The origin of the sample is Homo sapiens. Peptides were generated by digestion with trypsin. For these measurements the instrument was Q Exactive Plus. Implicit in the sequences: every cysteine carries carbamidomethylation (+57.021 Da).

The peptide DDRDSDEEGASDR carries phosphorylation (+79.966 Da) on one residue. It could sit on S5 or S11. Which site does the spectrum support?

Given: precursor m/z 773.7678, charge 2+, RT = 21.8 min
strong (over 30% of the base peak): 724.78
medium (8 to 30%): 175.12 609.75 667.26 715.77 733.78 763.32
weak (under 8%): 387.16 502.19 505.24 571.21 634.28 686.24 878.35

The site is S5, and the peptide is written DDRDS(+79.97)DEEGASDR. The assignment to S5 agrees with y5 at 505.24, y6 at 634.28 and y7 at 763.32, while the assignment to S11 does not.

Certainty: 0.99
Peak annotations:
175.12 y1
505.24 y5
634.28 y6
763.32 y7
878.35 y8
387.16 b3
502.19 b4
609.75 y11-H3PO4²⁺
667.26 y12-H3PO4²⁺
571.21 b5-H3PO4
686.24 b6-H3PO4
724.78 prec-H3PO4²⁺